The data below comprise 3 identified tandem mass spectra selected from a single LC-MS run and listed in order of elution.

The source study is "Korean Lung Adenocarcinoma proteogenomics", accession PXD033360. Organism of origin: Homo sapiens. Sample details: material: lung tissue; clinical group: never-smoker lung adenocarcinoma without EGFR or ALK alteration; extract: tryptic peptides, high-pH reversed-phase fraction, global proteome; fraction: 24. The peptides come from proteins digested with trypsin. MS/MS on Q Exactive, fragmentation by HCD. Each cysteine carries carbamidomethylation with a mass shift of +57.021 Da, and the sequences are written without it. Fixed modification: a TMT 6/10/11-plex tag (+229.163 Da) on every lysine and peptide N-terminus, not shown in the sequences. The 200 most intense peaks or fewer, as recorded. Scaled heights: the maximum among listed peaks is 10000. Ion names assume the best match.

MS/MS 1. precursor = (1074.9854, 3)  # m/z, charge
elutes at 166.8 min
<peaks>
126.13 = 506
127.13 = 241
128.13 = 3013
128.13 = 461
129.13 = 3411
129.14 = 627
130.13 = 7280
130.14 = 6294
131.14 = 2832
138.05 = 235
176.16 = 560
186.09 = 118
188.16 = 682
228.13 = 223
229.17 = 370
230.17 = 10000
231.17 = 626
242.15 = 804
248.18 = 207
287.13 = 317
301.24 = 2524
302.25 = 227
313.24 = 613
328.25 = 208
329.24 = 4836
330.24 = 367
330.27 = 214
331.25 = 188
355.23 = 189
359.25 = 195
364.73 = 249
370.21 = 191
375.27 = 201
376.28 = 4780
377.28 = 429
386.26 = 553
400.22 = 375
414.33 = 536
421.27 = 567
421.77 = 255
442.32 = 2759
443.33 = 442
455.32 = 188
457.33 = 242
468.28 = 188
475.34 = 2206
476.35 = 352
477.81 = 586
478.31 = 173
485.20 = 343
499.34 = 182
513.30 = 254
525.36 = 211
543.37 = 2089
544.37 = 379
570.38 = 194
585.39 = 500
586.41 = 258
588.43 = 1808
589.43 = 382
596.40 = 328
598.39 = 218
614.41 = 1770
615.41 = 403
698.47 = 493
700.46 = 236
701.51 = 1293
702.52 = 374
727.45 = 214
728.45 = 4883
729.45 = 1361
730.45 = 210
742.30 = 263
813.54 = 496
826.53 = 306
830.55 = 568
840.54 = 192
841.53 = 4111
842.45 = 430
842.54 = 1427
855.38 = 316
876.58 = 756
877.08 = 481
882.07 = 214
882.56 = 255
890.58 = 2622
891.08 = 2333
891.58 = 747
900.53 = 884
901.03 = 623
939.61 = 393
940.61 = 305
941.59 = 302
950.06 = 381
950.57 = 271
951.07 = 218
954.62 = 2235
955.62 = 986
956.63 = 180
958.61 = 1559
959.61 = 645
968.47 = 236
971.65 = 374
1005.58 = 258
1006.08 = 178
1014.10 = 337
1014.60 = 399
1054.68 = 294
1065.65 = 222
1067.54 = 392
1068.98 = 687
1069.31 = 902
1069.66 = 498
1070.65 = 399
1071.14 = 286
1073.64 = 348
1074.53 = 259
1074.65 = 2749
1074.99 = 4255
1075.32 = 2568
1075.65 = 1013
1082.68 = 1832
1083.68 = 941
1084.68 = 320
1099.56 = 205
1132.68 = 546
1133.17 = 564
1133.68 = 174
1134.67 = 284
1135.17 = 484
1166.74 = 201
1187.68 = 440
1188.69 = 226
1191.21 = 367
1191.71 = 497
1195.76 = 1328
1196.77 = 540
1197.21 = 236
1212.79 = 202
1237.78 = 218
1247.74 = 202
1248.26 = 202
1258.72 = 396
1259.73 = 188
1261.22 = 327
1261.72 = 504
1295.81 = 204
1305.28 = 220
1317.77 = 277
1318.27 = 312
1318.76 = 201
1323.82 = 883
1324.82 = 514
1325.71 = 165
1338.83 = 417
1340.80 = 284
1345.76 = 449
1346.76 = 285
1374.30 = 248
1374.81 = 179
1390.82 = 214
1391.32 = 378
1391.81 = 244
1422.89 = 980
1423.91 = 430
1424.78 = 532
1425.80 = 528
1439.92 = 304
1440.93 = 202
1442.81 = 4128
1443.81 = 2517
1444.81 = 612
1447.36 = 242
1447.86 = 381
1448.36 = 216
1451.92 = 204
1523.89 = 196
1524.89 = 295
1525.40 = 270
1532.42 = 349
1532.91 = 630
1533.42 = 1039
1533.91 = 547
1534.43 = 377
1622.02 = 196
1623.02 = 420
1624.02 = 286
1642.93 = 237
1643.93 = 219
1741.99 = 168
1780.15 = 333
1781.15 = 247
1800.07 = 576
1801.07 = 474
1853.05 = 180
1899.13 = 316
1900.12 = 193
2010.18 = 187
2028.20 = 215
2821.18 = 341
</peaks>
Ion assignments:
126.13,reporter
127.13,reporter
128.13,reporter
128.13,reporter
129.13,reporter
129.14,reporter
130.13,reporter
130.14,reporter
131.14,reporter
186.09,internal AN
228.13,internal NI
230.17,intact tag
231.17,intact tag isotope
242.15,internal LQ
287.13,internal TAN
301.24,a1
302.25,a1 isotope
329.24,b1
330.24,b1 isotope
355.23,internal ILQ
359.25,y1-NH3
370.21,internal QLQ
376.28,y1
377.28,y1 isotope
400.22,internal ITAN
414.33,a2
442.32,b2
443.33,b2 isotope
455.32,internal KP
457.33,y2-H2O
475.34,y2
476.35,y2 isotope
485.20,internal PSAND
525.36,b3-H2O
543.37,b3
544.37,b3 isotope
585.39,internal QVK
586.41,a4
588.43,y3
589.43,y3 isotope
596.40,b4-H2O
614.41,b4
615.41,b4 isotope
698.47,internal LQVK
700.46,a5
701.51,y4
702.52,y4 isotope
728.45,b5
729.45,b5 isotope
730.45,b5 2nd isotope
813.54,a6
830.55,y5
841.53,b6
842.54,b6 isotope
882.07,b12-NH3++
882.56,b12-NH3++ isotope
890.58,b12++
891.08,b12++ isotope
891.58,b12++ 2nd isotope
900.53,y12++
901.03,y12++ isotope
941.59,y6-NH3
950.06,y13++
950.57,y13++ isotope
951.07,y13++ 2nd isotope
954.62,b7
955.62,b7 isotope
956.63,b7 2nd isotope
958.61,y6
959.61,y6 isotope
1005.58,y14-NH3++
1006.08,y14-NH3++ isotope
1014.10,y14++
1014.60,y14++ isotope
1054.68,a8
1065.65,b8-NH3
1068.98,precursor-NH3+++
1069.31,precursor-NH3+++ isotope
1070.65,y15++
1071.14,y15++ isotope
1074.65,precursor+++
1074.99,precursor+++ isotope
1075.32,precursor+++ 2nd isotope
1075.65,precursor+++ 3rd isotope
1082.68,b8
1083.68,b8 isotope
1084.68,b8 2nd isotope
1132.68,b17++
1133.17,b17++ isotope
1133.68,b17++ 2nd isotope
1134.67,y16++
1135.17,y16++ isotope
1187.68,y8
1188.69,y8 isotope
1191.21,y17++
1191.71,y17++ isotope
1195.76,b9
1196.77,b9 isotope
1258.72,y9
1259.73,y9 isotope
1261.22,b19++
1261.72,b19++ isotope
1317.77,b20++
1318.27,b20++ isotope
1318.76,b20++ 2nd isotope
1323.82,b10
1324.82,b10 isotope
1345.76,y10
1346.76,y10 isotope
1374.30,b21++
1374.81,b21++ isotope
1390.82,y21++
1391.32,y21++ isotope
1391.81,y21++ 2nd isotope
1422.89,b11
1442.81,y11
1443.81,y11 isotope
1444.81,y11 2nd isotope
1447.36,y22++
1447.86,y22++ isotope
1448.36,y22++ 2nd isotope
1780.15,b12
1781.15,b12 isotope
1800.07,y12
1801.07,y12 isotope
1899.13,y13
1900.12,y13 isotope
2010.18,y14-NH3
Best match: VITANILQLQVKPSANDQELLVK isolated at M+1 [near certain, 99%]
Elemental formula: C137[13C]12H256N33[15N]3O41 | Calculated monoisotopic mass: 3220.9367 Da | Source protein: BPI fold-containing family B member 1 (BPIFB1, Q8TDL5) | Species: Homo sapiens

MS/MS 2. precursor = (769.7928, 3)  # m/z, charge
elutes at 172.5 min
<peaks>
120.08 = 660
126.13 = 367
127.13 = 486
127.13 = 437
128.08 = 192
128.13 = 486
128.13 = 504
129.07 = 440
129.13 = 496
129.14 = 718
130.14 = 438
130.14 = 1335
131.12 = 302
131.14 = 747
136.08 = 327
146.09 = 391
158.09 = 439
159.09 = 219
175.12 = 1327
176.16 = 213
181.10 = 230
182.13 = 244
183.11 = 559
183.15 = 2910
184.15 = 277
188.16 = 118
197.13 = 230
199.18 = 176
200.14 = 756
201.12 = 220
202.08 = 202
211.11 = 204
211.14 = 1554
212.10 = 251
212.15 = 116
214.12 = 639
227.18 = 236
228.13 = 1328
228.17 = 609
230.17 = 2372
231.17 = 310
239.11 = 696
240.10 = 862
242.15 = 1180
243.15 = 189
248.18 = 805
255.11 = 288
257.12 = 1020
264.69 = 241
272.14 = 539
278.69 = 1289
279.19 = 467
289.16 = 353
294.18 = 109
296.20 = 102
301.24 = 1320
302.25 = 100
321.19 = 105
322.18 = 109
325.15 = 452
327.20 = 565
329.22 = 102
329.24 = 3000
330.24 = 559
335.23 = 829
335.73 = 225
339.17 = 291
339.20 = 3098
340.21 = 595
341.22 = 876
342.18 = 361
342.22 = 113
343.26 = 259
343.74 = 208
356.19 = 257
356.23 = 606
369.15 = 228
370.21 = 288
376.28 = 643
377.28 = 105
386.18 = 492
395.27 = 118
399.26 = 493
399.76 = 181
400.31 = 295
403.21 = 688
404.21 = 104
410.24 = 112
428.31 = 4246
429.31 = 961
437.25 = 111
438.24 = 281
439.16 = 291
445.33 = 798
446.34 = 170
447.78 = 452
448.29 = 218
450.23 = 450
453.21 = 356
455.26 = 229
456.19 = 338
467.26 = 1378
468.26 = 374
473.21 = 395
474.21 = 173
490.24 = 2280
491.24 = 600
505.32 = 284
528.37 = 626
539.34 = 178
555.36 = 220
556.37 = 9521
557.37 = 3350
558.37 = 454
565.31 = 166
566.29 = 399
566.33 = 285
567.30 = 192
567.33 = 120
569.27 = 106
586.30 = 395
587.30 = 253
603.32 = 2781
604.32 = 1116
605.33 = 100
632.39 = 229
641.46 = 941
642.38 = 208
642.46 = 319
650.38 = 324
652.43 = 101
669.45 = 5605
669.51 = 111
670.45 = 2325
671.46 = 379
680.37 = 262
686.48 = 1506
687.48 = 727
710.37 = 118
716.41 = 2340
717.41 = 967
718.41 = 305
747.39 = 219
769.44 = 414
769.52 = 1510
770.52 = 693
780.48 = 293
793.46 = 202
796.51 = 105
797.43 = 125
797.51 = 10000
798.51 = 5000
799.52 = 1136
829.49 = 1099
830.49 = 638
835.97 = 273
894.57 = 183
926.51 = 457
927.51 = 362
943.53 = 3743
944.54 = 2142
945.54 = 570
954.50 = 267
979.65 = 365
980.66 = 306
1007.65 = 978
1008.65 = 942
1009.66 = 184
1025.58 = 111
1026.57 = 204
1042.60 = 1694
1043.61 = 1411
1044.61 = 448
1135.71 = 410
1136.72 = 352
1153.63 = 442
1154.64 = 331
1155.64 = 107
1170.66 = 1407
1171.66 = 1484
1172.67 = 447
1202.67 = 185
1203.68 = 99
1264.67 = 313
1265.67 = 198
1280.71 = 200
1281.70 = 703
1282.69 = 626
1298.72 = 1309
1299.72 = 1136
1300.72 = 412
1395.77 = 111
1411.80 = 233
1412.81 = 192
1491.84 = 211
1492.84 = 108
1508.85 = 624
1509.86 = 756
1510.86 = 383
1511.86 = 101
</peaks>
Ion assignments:
126.13,reporter
127.13,reporter
127.13,reporter
128.13,reporter
128.13,reporter
129.13,reporter
129.14,reporter
130.14,reporter
130.14,reporter
131.14,reporter
158.09,y1-NH3
175.12,y1
183.11,internal LS-H2O
183.15,internal PL-CO
184.15,internal PL-CO isotope
199.18,internal LI-CO
200.14,internal VQ-CO
201.12,internal LS
202.08,internal SN
211.14,internal PL
212.15,internal PL isotope
214.12,internal VN
227.18,internal LI
228.13,internal VQ
230.17,intact tag
231.17,intact tag isotope
242.15,internal QL
243.15,internal QL isotope
257.12,internal QQ
272.14,y2-NH3
289.16,y2
301.24,a1
302.25,a1 isotope
327.20,internal VNL
329.24,b1
330.24,b1 isotope
339.20,internal LQP
340.21,internal LQP isotope
341.22,internal VQL
342.18,internal QVN
342.22,internal VQL isotope
356.19,internal QQV
370.21,internal QLQ
386.18,y3-NH3
400.31,a2
403.21,y3
404.21,y3 isotope
428.31,b2
429.31,b2 isotope
455.26,internal QVNL
467.26,internal QLQP
468.26,internal QLQP isotope
473.21,y4-NH3
474.21,y4-NH3 isotope
490.24,y4
491.24,y4 isotope
528.37,a3
539.34,b3-NH3
556.37,b3
557.37,b3 isotope
558.37,b3 2nd isotope
566.33,internal PLQQV
567.33,internal PLQQV isotope
586.30,y5-NH3
587.30,y5-NH3 isotope
603.32,y5
604.32,y5 isotope
605.33,y5 2nd isotope
641.46,a4
642.46,a4 isotope
652.43,b4-NH3
669.45,b4
670.45,b4 isotope
671.46,b4 2nd isotope
680.37,internal PLQQVN
716.41,y6
717.41,y6 isotope
718.41,y6 2nd isotope
769.52,a5
770.52,a5 isotope
780.48,b5-NH3
797.51,b5
798.51,b5 isotope
799.52,b5 2nd isotope
829.49,y7
830.49,y7 isotope
894.57,b6
926.51,y8-NH3
927.51,y8-NH3 isotope
943.53,y8
944.54,y8 isotope
945.54,y8 2nd isotope
979.65,a7
980.66,a7 isotope
1007.65,b7
1008.65,b7 isotope
1009.66,b7 2nd isotope
1025.58,y9-NH3
1042.60,y9
1043.61,y9 isotope
1044.61,y9 2nd isotope
1135.71,b8
1136.72,b8 isotope
1153.63,y10-NH3
1154.64,y10-NH3 isotope
1155.64,y10-NH3 2nd isotope
1170.66,y10
1171.66,y10 isotope
1172.67,y10 2nd isotope
1280.71,y11-H2O
1281.70,y11-NH3
1282.69,y11-NH3 isotope
1298.72,y11
1299.72,y11 isotope
1300.72,y11 2nd isotope
1411.80,y12
1412.81,y12 isotope
1491.84,y13-NH3
1492.84,y13-NH3 isotope
1508.85,y13
1509.86,y13 isotope
1510.86,y13 2nd isotope
1511.86,y13 3rd isotope
Best match: VVQLQPLQQVNLILSNNR isolated at M+2 [near certain, 99%]
Elemental formula: C99[13C]4H178N29[15N]O29 | Calculated monoisotopic mass: 2304.3481 Da | Source protein: Dual oxidase 2 (DUOX2, Q9NRD8) | Species: Homo sapiens

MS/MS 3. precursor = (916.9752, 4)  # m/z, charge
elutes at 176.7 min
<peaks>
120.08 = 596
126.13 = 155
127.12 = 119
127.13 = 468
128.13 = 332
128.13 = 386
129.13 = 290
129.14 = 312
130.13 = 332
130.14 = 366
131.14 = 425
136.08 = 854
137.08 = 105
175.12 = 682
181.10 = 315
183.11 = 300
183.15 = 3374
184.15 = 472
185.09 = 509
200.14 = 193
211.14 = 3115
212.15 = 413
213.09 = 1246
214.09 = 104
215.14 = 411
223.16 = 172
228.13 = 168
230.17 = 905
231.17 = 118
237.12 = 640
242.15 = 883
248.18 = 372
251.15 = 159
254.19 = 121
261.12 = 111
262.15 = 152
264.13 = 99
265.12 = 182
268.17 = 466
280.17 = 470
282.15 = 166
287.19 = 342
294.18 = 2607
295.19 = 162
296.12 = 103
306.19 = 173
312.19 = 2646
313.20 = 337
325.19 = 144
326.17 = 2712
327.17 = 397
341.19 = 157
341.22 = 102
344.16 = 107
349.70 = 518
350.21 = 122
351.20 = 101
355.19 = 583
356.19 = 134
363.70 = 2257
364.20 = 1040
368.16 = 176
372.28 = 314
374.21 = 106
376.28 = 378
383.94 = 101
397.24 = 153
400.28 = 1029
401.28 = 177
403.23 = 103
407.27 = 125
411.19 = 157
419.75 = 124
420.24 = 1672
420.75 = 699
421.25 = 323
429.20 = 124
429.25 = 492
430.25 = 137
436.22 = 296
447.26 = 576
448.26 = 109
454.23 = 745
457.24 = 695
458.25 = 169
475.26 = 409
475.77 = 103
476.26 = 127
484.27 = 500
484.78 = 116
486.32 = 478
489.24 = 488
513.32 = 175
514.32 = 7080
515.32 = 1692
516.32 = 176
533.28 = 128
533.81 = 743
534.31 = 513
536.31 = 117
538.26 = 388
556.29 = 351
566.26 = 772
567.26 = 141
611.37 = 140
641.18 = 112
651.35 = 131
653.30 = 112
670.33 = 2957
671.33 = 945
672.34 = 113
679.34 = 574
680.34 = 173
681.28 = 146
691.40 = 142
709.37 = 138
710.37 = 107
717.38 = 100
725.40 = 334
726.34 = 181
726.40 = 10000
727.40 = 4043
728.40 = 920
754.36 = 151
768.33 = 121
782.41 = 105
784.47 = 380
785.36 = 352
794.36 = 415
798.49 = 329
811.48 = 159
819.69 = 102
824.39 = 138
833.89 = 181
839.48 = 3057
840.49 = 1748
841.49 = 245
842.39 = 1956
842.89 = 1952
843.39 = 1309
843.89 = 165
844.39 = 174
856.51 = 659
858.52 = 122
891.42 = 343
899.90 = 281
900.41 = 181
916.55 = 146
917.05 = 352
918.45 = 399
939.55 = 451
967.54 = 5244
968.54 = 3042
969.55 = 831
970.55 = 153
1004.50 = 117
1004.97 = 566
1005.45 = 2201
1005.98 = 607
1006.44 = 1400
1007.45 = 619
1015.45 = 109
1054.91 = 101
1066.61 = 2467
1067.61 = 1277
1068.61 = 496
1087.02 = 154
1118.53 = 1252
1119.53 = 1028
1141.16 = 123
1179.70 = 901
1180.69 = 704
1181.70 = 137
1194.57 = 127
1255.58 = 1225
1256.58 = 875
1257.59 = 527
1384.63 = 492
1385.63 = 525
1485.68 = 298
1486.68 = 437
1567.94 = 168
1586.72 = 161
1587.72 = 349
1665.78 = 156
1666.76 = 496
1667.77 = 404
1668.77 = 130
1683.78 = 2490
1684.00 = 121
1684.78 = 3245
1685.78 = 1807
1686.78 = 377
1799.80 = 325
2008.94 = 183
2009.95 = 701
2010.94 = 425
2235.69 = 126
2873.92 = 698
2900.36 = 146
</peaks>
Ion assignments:
120.08,imm. F
126.13,reporter
127.12,reporter
127.13,reporter
128.13,reporter
128.13,reporter
129.13,reporter
129.14,reporter
130.13,reporter
130.14,reporter
131.14,reporter
136.08,imm. Y
137.08,imm. Y isotope
175.12,y1
183.15,internal IP-CO
184.15,internal IP-CO isotope
185.09,internal PD-CO
200.14,internal LN-CO
211.14,internal IP
212.15,internal IP isotope
213.09,internal PD
214.09,internal PD isotope
215.14,internal LT
223.16,internal HI-CO
228.13,internal LN
230.17,intact tag
231.17,intact tag isotope
237.12,internal TY-CO
242.15,internal LQ
251.15,internal HI
261.12,internal YP
262.15,y2
265.12,internal TY
287.19,b1
294.18,internal PLT-H2O
295.19,internal PLT-H2O isotope
312.19,internal PLT
313.20,internal PLT isotope
325.19,internal LNP
326.17,internal PDL
327.17,internal PDL isotope
341.22,internal LQV
368.16,internal TEH
372.28,a2
374.21,internal YPL
400.28,b2
401.28,b2 isotope
429.20,internal PTTE
454.23,internal PDLQ
475.26,internal PLTY
476.26,internal PLTY isotope
486.32,a3
489.24,internal YPLD
514.32,b3
515.32,b3 isotope
516.32,b3 2nd isotope
556.29,y4
566.26,internal PTTEH
567.26,internal PTTEH isotope
611.37,b4
653.30,y5-NH3
670.33,y5
671.33,y5 isotope
672.34,y5 2nd isotope
679.34,internal PTTEHI
680.34,internal PTTEHI isotope
709.37,b5-NH3
710.37,b5-NH3 isotope
726.40,b5
727.40,b5 isotope
728.40,b5 2nd isotope
768.33,y6-NH3
785.36,y6
811.48,a6
839.48,b6
840.49,b6 isotope
841.49,b6 2nd isotope
842.39,y7
843.39,y7 isotope
844.39,y7 2nd isotope
899.90,y15++
900.41,y15++ isotope
939.55,a7
967.54,b7
968.54,b7 isotope
969.55,b7 2nd isotope
970.55,b7 3rd isotope
1004.97,y17++
1005.45,y8
1006.44,y8 isotope
1007.45,y8 2nd isotope
1066.61,b8
1067.61,b8 isotope
1068.61,b8 2nd isotope
1118.53,y9
1119.53,y9 isotope
1179.70,b9
1255.58,y10
1256.58,y10 isotope
1257.59,y10 2nd isotope
1384.63,y11
1385.63,y11 isotope
1485.68,y12
1486.68,y12 isotope
1586.72,y13
1587.72,y13 isotope
1665.78,y14-H2O
1666.76,y14-NH3
1667.77,y14-NH3 isotope
1668.77,y14-NH3 2nd isotope
1683.78,y14
1684.78,y14 isotope
1685.78,y14 2nd isotope
1686.78,y14 3rd isotope
2008.94,y17
2009.95,y17 isotope
2010.94,y17 2nd isotope
Best match: GLNPDLQVIPLTYPLDPTTEHIYGDNFFSR isolated at M+3 [near certain, 99%]
Elemental formula: C166[13C]4H254N39[15N]O50 | Calculated monoisotopic mass: 3660.8667 Da | Source protein: Ubiquitin-like modifier-activating enzyme 7 (UBA7, P41226) | Species: Homo sapiens